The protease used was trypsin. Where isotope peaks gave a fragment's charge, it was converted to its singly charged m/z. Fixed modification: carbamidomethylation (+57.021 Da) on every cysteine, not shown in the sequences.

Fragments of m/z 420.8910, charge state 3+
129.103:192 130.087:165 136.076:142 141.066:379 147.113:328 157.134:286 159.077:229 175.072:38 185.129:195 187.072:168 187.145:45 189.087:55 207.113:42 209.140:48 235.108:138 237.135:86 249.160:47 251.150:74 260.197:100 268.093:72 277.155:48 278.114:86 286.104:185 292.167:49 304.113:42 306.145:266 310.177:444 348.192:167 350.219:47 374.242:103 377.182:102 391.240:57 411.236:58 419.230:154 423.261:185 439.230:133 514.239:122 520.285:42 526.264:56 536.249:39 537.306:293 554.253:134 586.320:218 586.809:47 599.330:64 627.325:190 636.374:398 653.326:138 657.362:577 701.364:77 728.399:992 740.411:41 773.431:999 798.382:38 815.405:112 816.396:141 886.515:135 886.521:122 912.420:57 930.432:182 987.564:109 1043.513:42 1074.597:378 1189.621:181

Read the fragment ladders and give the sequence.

Taking the precursor at m/z 420.8910 with its charge of 3+, we get a neutral mass of 1259.651 Da.

From a start of water plus a proton (19.018), the y ions read from the C-terminal end:
y1 147.113: +128.095 = K
y2 260.197: +113.084 = L/I
y3 374.242: +114.045 = N
y4 537.306: +163.064 = Y
y5 636.374: +99.068 = V
y6 773.431: +137.057 = H
y7 886.515: +113.084 = L/I
y8 987.564: +101.049 = T
y9 1074.597: +87.033 = S
y10 1189.621: +115.024 = D
Subtract the last y ion from the whole peptide (MH+): 71.04 = A

Answer: the peptide is ADSTLHVYNIK, with calculated mass 1259.651 Da. These steps cannot tell L from I.

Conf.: 99%
Identified fragments: 147.113 y1, 260.197 y2, 374.242 y3, 537.306 y4, 636.374 y5, 773.431 y6, 886.515 y7, 987.564 y8, 1074.597 y9, 1189.621 y10, 187.072 b2, 129.103 y1-H2O, 130.087 y1-NH3, 310.177 y5-NH3^2+, 159.077 a2, 189.087 internal-ST, 209.140 internal-HV-CO, 237.135 internal-HV, 251.150 internal-LH, 278.114 internal-YN, 286.104 internal-DST-H2O, 304.113 internal-DST, 350.219 internal-LHV, 377.182 internal-VYN, 439.230 internal-STLH, 514.239 internal-HVYN, 136.076 Y immonium